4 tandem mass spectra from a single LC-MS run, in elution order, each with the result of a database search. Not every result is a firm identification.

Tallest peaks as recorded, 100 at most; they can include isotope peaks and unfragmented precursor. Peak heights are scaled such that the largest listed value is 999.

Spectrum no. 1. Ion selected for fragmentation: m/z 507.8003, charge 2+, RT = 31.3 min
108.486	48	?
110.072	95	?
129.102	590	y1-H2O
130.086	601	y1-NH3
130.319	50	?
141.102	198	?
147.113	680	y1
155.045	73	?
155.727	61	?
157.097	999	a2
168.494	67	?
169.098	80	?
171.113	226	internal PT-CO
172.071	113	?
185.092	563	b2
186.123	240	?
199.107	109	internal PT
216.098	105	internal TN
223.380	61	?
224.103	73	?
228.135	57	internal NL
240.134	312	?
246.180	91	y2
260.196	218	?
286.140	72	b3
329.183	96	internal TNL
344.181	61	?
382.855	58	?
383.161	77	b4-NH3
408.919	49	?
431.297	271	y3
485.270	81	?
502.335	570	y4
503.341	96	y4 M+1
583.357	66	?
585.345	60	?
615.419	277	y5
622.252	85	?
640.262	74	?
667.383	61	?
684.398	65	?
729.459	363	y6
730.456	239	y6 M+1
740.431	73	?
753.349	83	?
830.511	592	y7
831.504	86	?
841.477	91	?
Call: SPTNLAK(+57.02)VK [90%]
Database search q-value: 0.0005

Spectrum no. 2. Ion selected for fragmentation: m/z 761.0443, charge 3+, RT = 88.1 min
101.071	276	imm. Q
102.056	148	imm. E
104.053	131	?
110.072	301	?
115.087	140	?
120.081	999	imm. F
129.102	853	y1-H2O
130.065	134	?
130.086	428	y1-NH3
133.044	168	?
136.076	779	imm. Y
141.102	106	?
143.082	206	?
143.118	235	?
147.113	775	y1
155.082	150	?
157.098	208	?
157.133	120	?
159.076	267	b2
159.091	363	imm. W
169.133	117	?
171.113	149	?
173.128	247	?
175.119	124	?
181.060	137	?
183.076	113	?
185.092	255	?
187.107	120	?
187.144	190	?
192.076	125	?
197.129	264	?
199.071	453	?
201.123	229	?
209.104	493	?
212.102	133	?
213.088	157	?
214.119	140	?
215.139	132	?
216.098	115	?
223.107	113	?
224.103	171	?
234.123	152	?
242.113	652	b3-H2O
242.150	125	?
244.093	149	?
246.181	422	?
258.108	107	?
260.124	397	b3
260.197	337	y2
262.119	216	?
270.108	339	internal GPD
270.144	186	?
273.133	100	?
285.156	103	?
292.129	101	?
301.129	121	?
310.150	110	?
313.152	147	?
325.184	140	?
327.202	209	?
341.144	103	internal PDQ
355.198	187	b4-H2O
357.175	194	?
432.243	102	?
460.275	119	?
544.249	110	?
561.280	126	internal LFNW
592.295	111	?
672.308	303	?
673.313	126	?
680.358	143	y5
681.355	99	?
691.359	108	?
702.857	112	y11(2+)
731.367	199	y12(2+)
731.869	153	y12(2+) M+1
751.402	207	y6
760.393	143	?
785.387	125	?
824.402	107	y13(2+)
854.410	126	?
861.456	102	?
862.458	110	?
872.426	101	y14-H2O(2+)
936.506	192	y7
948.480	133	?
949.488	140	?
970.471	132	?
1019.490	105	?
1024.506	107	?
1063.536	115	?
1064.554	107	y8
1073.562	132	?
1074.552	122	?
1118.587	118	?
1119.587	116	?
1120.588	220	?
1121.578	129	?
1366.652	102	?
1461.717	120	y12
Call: TGTLFNWGPDQQK(+57.02)AYQEIK [85%]
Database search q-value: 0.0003

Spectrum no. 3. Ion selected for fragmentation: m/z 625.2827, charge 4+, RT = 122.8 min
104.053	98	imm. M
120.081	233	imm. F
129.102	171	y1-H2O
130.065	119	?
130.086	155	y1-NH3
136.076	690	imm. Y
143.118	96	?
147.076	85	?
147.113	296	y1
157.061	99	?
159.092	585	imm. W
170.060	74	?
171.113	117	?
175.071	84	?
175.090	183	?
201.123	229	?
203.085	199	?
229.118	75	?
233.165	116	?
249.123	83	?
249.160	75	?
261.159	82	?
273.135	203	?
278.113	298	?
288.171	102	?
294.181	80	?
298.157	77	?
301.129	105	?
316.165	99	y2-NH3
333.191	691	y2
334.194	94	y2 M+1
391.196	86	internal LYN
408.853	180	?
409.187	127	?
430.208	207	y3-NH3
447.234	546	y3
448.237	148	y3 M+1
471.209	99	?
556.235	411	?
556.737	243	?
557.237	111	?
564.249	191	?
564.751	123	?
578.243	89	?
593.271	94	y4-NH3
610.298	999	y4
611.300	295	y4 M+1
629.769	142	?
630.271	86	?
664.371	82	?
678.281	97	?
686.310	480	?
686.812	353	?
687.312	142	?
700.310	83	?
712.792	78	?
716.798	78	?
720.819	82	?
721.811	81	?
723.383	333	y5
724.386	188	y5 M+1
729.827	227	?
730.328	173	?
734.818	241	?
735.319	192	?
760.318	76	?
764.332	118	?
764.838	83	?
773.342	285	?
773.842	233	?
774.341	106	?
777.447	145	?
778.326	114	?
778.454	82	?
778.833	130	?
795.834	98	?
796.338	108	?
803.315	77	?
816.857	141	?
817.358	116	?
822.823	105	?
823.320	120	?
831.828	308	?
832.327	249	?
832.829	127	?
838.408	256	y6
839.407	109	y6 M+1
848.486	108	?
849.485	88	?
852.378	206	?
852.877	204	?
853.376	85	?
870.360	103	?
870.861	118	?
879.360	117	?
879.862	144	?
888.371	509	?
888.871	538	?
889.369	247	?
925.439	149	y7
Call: M(+15.99)GGDGQLQYWPFSSSDLYNWK at M+3 [40%] or MGGDGQLQYWP(+15.99)FSSSDLYNWK at M+3 [25%] or MGGDGQLQYW(+15.99)PFSSSDLYNWK at M+3 [20%]
These differ only in where the modification sits.

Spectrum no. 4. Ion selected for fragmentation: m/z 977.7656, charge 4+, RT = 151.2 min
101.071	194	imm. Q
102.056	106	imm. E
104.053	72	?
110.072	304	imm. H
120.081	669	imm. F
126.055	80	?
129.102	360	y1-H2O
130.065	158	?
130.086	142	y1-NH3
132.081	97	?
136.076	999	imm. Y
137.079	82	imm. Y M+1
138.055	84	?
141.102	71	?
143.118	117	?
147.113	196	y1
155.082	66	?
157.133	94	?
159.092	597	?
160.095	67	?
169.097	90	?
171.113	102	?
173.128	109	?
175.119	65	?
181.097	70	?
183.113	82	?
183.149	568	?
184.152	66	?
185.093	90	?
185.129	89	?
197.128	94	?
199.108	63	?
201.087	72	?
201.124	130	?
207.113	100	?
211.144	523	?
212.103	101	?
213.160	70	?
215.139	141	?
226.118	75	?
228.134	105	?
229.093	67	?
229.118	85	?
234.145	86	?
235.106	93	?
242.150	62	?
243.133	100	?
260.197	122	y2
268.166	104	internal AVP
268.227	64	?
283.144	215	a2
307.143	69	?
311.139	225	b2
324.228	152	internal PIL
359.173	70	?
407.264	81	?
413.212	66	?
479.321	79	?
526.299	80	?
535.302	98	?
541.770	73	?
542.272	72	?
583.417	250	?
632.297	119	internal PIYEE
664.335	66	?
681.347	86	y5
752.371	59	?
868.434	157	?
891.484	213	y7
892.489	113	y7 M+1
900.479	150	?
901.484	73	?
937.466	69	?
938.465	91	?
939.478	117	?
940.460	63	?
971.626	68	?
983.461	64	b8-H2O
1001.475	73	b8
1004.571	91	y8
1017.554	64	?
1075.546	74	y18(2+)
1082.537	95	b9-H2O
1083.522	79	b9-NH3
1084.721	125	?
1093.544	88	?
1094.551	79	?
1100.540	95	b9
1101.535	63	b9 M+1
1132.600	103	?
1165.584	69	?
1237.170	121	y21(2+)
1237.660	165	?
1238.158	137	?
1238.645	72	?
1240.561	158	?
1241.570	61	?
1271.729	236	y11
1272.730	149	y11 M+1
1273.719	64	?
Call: YFIFNSQTVYAVPILTFSFVC(+57.02)HPAVLPIYEELK at M+2 [90%]
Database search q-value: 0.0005
Protein: Sodium-coupled neutral amino acid symporter 2 (Slc38a2, Q8CFE6)
Location: 282-314

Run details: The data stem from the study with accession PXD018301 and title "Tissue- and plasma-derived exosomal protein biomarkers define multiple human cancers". Species in the dataset: Homo sapiens and Mus musculus. The sample: strain: Pan02 (pancreatic cancer cell line); material: exosomes from cell culture supernatant; extract: sequential ultracentrifugation, tryptic digest. enzyme=trypsin. Frag. method: HCD.